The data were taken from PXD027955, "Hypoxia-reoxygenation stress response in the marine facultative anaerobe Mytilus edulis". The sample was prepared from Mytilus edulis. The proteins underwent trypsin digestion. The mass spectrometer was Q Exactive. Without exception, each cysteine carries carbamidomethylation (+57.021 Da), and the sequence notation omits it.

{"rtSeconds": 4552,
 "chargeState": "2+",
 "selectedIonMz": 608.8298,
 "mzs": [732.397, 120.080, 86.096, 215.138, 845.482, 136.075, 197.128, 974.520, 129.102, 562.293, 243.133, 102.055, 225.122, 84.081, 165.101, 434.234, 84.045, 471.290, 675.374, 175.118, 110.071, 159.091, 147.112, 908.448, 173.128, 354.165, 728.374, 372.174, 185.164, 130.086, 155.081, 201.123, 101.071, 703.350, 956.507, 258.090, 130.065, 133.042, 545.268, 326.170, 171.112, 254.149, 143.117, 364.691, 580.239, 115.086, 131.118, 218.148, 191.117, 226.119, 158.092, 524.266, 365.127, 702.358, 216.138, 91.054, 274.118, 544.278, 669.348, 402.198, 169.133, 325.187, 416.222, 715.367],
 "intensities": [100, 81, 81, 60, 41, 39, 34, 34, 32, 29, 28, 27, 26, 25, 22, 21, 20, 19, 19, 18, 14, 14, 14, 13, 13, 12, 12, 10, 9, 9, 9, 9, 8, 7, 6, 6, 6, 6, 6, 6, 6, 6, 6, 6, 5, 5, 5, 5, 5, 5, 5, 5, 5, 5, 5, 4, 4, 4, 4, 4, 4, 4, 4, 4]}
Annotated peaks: 84.045 [imm E-18], 86.096 [imm L/I], 101.071 [imm Q], 102.055 [a1], 143.117 [internal-LG-28], 158.092 [y1-17], 171.112 [internal-LG], 175.118 [y1], 215.138 [a2], 225.122 [b2-18], 243.133 [b2], 354.165 [b3-18], 372.174 [b3], 416.222 [y4-18], 434.234 [y4], 524.266 [b5-18], 544.278 [y5-18], 545.268 [y5-17], 562.293 [y5], 675.374 [y6], 715.367 [y7-17], 732.397 [y7], 845.482 [y8], 956.507 [y9-18], 974.520 [y9]
Candidate peptides: {"ELELGLQSTAR": "very high"}
Elemental formula: C51H89N15O19; Monoisotopic mass: 1215.6459 Da; Protein match: ADP-ribosylation factor-like protein 15 (MEDL_36921, A0A8S3SQF6); Species: Mytilus edulis; Measured neutral mass: 1215.645 Da; Order taken from the database: E1-L2, S8-A10